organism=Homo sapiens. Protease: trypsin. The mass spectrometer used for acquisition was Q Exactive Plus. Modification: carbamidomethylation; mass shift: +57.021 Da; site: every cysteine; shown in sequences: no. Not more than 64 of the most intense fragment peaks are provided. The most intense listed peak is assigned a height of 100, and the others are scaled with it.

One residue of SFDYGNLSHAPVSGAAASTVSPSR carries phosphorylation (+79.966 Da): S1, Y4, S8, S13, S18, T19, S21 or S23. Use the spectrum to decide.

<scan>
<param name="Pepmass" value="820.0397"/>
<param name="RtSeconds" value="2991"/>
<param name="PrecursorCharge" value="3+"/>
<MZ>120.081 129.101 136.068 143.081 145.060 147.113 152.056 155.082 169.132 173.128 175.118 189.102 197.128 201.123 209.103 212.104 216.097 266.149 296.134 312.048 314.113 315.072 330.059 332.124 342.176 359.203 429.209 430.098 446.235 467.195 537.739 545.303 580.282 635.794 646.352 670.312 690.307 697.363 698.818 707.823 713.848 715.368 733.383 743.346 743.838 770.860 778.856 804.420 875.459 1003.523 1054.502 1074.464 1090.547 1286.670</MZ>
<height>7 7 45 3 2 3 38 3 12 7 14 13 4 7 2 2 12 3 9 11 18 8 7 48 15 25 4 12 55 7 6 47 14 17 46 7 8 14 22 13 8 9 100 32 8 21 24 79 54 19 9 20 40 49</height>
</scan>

Agreement with b2+ at 315.072 and b3+ at 430.098 is found for S1 but not for Y4. Looking at b2+ at 315.072 and b3+ at 430.098, the match is with S1, not with S8. The signal assigned to b3+ at 430.098, y12+ at 1090.547 and y14+ at 1286.670 is compatible with S1 and not with S13. The site of modification is S1; the peptide is S(+79.97)FDYGNLSHAPVSGAAASTVSPSR.

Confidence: 99%
Fragment ions:
y1+: 175.118
y3+: 359.203
y4+: 446.235
y5+: 545.303
y6+: 646.352
y7+: 733.383
y8+: 804.420
y9+: 875.459
y11+: 1003.523
y12+: 1090.547
y14+: 1286.670
b2+: 315.072
b3+: 430.098
y3-NH3+: 342.176
y4-NH3+: 429.209
y7-H2O+: 715.368
b3-H3PO4+: 332.124
b10-H3PO4+: 1074.464
b10-H3PO4++: 537.739
b12-H3PO4++: 635.794
b14-H3PO4++: 707.823
b15-H3PO4++: 743.346
b16-H3PO4++: 778.856
int(AA): 143.081
int(SG): 145.060
int(PV-CO): 169.132
int(LS-CO): 173.128
int(PV): 197.128
int(LS): 201.123
int(HA): 209.103
int(SGA): 216.097
int(SHA): 296.134
imm(F): 120.081